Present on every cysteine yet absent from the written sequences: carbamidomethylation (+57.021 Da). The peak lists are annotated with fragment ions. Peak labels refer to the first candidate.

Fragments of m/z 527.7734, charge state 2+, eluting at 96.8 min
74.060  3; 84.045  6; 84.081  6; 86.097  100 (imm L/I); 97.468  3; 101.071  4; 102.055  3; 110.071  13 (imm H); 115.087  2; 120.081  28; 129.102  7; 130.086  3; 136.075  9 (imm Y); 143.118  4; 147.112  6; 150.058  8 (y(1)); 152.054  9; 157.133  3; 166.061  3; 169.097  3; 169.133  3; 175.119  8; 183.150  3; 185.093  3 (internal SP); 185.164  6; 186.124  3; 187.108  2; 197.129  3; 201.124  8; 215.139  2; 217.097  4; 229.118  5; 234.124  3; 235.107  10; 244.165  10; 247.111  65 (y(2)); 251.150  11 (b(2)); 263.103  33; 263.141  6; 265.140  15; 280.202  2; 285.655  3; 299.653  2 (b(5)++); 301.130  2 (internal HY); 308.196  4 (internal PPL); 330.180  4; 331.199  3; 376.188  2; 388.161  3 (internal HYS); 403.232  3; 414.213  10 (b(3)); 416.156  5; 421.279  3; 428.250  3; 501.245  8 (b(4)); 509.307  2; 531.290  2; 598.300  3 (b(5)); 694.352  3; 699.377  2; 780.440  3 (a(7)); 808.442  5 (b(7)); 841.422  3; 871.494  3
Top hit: IHYSPPLPM, probability 98%
Chemical formula: C50H75N11O12S
Precursor mass error: +0.5 ppm
Intensity explained: 49%
Backbone bonds with an ion: 6 of 8
Source protein: Amine oxidase [flavin-containing] B (Maob, Q8BW75)
Residues: 272-280
Protein's organism: Mus musculus
Neutral mass: 1053.532 Da
Peptide ends: one end was not made by the enzyme
Order not shown by the fragments: I1-H2, P6-L7

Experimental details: Origin (species): Mus musculus. Conditions of this sample: genotype: wild type. Proteolytic enzyme: trypsin. Instrument used: Q Exactive Plus. Fragmentation used: HCD.